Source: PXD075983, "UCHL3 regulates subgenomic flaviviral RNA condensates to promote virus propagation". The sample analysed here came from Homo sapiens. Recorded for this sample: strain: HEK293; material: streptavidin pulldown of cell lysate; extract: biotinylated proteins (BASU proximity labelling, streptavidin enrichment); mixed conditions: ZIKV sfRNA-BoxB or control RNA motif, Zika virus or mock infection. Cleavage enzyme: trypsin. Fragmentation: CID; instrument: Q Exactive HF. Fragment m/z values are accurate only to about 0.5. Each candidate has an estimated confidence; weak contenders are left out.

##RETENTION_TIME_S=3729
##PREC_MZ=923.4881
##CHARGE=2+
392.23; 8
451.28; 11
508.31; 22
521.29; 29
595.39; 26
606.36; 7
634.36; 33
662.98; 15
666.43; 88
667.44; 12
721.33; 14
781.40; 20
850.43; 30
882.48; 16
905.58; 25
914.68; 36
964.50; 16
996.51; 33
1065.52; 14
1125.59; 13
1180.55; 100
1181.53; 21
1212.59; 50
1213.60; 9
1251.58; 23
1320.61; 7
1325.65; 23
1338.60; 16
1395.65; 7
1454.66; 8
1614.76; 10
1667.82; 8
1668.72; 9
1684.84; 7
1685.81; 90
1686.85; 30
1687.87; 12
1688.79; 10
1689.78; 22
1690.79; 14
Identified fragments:
392.23  b1
451.28  y1
508.31  y2
521.29  b2
595.39  y3
606.36  a3
634.36  b3
666.43  y4
667.44  y4+i
721.33  b4
781.40  y5
850.43  b5
882.48  y6
914.68  prec-H2O²⁺
964.50  b6
996.51  y7
1065.52  b7
1125.59  y8
1180.55  b8
1181.53  b8+i
1212.59  y9
1213.60  y9+i
1251.58  b9
1320.61  b10-H2O
1325.65  y10
1338.60  b10
1395.65  b11
1454.66  y11
Peptide matches:
1. (tmtpro)-SEISENTDASGK(tmtpro) [0.99]
Modified residues: a TMTpro tag on the N-terminus and a TMTpro tag on K12
Formula: C64[13C]14H130N16[15N]4O30
Theoretical neutral mass: 1844.9613 Da
Mass error: +0.2 ppm
Intensity explained: 73%
Bonds covered: 11 of 11
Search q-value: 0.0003
From protein: LIM domain and actin-binding protein 1 (LIMA1, Q9UHB6)
Protein positions: 175-186
Species: Homo sapiens
Precursor neutral mass: 1844.962 Da
Order not shown by the fragments: none